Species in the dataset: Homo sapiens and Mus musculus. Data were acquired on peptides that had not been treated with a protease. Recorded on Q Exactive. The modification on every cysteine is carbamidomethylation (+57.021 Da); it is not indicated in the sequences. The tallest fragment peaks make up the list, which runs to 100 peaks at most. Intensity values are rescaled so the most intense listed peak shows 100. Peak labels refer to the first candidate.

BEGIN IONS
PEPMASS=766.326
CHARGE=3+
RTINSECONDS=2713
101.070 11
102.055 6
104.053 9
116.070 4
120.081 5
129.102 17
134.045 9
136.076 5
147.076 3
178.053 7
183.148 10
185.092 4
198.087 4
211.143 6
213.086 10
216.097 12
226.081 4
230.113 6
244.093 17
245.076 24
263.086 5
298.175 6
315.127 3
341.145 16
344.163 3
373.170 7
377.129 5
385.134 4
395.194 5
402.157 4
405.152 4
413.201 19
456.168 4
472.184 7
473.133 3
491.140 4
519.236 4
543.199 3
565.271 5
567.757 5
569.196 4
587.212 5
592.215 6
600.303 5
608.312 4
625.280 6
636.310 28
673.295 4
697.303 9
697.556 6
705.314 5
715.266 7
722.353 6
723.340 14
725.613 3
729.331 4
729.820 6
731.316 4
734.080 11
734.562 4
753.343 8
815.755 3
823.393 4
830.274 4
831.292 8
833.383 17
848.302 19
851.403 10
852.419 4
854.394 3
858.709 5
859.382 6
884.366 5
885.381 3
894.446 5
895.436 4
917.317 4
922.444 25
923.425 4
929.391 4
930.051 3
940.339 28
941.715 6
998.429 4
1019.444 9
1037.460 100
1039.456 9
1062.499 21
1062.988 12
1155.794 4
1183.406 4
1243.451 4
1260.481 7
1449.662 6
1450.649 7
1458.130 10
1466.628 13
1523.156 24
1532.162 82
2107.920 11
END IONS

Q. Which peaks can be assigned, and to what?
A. 134.045 is y1 +D, 263.086 is y2 +E, 377.129 is y3 +N, 848.302 is y7, 1260.481 is y11, 565.271 is b5, 636.310 is b6 +A, 723.340 is b7 +S, 851.403 is b8 +Q, 922.444 is b9 +A, 1037.460 is b10 +D, 519.236 is b10^2+, 567.757 is b11^2+ +P, 1449.662 is b14 +LSD, 245.076 is y2-H2O, 491.140 is y4-NH3, 831.292 is y7-NH3, 833.383 is b8-H2O, 1019.444 is b10-H2O, 608.312 is a6, 894.446 is a9, 298.175 is internal PLS, 315.127 is internal QAD, 341.145 is internal PDQ, 413.201 is internal DPLS, 456.168 is internal DPDQ, 472.184 is internal PDQM, 625.280 is internal PLSDPD, 715.266 is internal PDQMNE, 101.070 is immonium Q, 102.055 is immonium E, 104.053 is immonium M, 120.081 is immonium F

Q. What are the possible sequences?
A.
1) SRSFSASQADPLSDPDQMNED - confident, 99%

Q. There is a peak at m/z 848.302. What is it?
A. For m/z 848.302, the assignment is y7: the last 7 residues (PDQMNED), charge 1+.